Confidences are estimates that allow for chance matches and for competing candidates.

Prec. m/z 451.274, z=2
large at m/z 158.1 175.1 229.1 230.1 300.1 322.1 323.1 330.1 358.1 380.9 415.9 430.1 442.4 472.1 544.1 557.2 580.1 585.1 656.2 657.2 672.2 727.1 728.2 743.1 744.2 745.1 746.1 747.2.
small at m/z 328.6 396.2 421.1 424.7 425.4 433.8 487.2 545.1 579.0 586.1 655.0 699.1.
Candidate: (tmt)-QGGIAAR (prob. 99%)
Formula: C35[13C]4H69N12[15N]O11
Monoisotopic mass: 900.5344 Da
Bonds covered: 6 of 6
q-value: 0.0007
From protein: Glutamate receptor-interacting protein 1 (Grip1, Q925T6)
Order not fixed by the main ion series: none
Peak labels:
- 175.1: y1
- 430.1: y4
- 487.2: y5
- 544.1: y6
- 358.1: b1
- 472.1: b3
- 585.1: b4
- 656.2: b5
- 727.1: b6
- 300.1: y3-NH3
- 330.1: a1
- 557.2: a4
- 442.4: prec-H2O 2+
- 545.1: y6 isotope
- 586.1: b4 isotope
- 657.2: b5 isotope
- 728.2: b6 isotope

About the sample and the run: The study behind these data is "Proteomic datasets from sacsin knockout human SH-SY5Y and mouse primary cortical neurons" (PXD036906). Sample: Mus musculus. Digestion protease: trypsin. Spectra were acquired by CID fragmentation. Fragment masses are of low resolution, good to about 0.5 m/z.